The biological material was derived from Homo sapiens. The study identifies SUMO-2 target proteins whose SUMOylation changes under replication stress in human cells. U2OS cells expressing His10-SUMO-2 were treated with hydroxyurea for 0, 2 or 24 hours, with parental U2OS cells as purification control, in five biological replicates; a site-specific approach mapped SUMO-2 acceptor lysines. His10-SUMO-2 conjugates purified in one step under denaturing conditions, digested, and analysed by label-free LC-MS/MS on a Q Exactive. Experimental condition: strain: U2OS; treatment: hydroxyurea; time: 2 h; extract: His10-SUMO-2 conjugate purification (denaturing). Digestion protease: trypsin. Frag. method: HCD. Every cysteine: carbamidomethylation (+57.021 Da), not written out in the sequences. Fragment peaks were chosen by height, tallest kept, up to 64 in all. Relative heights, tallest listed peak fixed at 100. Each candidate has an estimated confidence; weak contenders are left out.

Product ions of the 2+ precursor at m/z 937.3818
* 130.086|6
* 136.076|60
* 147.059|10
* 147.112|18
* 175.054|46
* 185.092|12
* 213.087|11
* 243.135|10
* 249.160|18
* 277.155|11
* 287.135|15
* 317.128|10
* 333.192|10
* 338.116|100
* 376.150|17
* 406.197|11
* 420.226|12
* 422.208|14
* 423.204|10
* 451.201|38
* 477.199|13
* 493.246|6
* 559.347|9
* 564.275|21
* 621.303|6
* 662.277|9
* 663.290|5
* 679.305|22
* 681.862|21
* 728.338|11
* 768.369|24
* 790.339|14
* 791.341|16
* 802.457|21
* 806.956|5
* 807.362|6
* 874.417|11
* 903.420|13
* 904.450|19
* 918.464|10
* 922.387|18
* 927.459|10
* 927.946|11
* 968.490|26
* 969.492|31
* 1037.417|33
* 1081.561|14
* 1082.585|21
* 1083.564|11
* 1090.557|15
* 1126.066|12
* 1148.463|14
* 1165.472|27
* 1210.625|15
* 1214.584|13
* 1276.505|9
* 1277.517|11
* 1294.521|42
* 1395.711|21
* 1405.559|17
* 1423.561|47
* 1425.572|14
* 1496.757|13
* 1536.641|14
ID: [Carbamyl]-MYIEEQDDQDGSSWK
Conf.: 99%
Share of listed intensity explained: 56%
Protein: Remodeling and spacing factor 1 (RSF1, Q96T23)
Organism: Homo sapiens
Order not fixed by the main ion series: G11-S12
Identified fragments: 338.116 (b2), 136.076 (Y immonium), 1423.561 (y12), 175.054 (b1), 1294.521 (y11), 451.201 (b3), 1037.417 (y9), 1165.472 (y10), 679.305 (y6), 564.275 (y5), 922.387 (y8), 147.112 (y1), 249.160 (YI-CO internal), 1405.559 (y12-H2O), 1536.641 (y13), 790.339 (y7-NH3), 420.226 (y3), 406.197 (YIE internal), 277.155 (YI internal), 1277.517 (y11-H2O+i), 243.135 (IE internal), 333.192 (y2), 423.204 (a3), 147.059 (a1), 662.277 (y6-NH3), 1276.505 (y11-H2O), 807.362 (y7), 130.086 (y1-NH3)